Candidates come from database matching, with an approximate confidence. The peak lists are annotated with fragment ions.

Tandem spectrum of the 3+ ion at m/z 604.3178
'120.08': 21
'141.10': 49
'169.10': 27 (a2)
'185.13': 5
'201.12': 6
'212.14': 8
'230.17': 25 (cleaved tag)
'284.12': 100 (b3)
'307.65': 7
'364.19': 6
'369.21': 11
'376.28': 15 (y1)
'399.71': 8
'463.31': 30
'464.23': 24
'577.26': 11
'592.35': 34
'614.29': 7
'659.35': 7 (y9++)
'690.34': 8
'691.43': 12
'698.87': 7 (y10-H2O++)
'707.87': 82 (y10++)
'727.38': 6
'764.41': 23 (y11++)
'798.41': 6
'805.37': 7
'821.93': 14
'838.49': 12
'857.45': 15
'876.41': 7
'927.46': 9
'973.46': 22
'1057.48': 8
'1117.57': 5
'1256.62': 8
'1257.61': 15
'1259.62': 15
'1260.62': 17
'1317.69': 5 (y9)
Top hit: (ac)-PGSLPLNAEAC(cam)WPK(tmt)
Assignment confidence: fairly high
Formula: C79[13C]4H128N19[15N]O23S
Theoretical neutral mass: 1809.9286 Da
Precursor error: +1.6 ppm
Share of listed intensity explained: 41%
Taxon: Homo sapiens
Precursor neutral mass: 1809.932 Da
Residues the ladder does not order: P1-S3, L6-P13

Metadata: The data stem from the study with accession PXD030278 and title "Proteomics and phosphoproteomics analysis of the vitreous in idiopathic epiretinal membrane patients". The specimen is from Homo sapiens. The study characterizes the vitreous proteome and phosphoproteome of patients with idiopathic epiretinal membrane, compared with patients with idiopathic macular hole as controls, to find fibrosis-related biomarkers and therapeutic targets. Samples were TMT-labelled and pooled, with parallel reaction monitoring used for verification. Sample details: material: vitreous humor. Digest: trypsin. Fragmentation by HCD; spectra measured on Orbitrap Exploris 480.